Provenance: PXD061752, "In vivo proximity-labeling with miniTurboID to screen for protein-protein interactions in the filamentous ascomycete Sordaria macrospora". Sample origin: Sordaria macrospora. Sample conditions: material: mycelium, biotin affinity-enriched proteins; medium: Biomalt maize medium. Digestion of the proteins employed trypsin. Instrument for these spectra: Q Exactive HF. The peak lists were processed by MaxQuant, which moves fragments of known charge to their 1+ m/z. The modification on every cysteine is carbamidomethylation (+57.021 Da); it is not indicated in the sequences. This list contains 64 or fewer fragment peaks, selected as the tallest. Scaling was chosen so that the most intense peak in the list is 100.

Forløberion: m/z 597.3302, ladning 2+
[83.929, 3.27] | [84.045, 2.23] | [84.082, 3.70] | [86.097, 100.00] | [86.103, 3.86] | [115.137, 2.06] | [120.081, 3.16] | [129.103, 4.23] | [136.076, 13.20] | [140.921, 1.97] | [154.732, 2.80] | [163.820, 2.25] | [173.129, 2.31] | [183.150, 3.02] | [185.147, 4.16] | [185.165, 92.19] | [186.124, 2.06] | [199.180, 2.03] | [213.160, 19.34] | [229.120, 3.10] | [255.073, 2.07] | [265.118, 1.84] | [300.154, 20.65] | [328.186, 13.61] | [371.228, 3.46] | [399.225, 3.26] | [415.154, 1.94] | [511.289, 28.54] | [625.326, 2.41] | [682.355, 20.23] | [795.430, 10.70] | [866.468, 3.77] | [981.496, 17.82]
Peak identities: nothing assigned
Hits: none found